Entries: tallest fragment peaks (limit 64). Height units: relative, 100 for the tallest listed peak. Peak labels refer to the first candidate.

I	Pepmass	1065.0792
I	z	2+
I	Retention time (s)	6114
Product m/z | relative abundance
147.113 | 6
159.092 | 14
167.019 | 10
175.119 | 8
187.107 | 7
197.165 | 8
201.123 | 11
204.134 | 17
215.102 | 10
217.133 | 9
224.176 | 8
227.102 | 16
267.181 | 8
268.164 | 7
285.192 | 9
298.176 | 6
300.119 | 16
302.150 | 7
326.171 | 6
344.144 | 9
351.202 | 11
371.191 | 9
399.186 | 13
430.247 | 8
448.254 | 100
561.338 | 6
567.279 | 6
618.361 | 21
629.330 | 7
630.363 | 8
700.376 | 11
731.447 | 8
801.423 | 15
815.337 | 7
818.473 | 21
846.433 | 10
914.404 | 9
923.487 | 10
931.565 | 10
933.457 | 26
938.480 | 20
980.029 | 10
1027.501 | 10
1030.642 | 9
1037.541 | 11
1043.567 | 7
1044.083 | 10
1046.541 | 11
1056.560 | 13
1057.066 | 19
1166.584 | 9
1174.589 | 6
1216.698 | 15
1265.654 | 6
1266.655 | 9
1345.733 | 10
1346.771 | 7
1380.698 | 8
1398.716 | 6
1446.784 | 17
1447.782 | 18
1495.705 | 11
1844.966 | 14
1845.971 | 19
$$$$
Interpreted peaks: {"y1+": 147.113, "y2+": 204.134, "y3+": 351.202, "y4+": 448.254, "y5+": 561.338, "y6+": 618.361, "y7+": 731.447, "y8+": 818.473, "y9+": 931.565, "y12+": 1216.698, "y13+": 1345.733, "y14+": 1446.784, "y18+": 1844.966, "b2+": 285.192, "b13+": 1398.716, "y2-NH3+": 187.107, "y4-H2O+": 430.247, "b2-H2O+": 267.181, "b2-NH3+": 268.164, "b5-NH3+": 567.279, "b13-H2O+": 1380.698, "p-NH3++": 1056.560, "int VT": 201.123, "int DV": 215.102, "int LPS": 298.176, "int PSD": 300.119, "int PFG": 302.150, "int PSDV": 399.186, "p-NH3++ iso1": 1057.066, "y14+ iso1": 1447.782, "y18+ iso1": 1845.971}
Suggested sequence: (+43.01)-KLPSDVTEGEVISLGLPFGK
Certainty: 90%
Next best: none
Modifications: carbamylation on the N-terminus
Molecular formula: C96H157N23O31
Calculated mass: 2128.1416 Da
Backbone bonds with an ion: 13 of 19
Organism: Rattus norvegicus
Order not shown by the fragments: K1-L2, P3-V6, G9-V11

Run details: The sample originates from Rattus norvegicus. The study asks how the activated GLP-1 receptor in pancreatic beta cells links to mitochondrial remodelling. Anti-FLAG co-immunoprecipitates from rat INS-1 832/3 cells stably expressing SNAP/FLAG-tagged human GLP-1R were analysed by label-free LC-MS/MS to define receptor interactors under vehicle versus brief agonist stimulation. Digestion protease: trypsin. Acquisition: HCD on Q Exactive.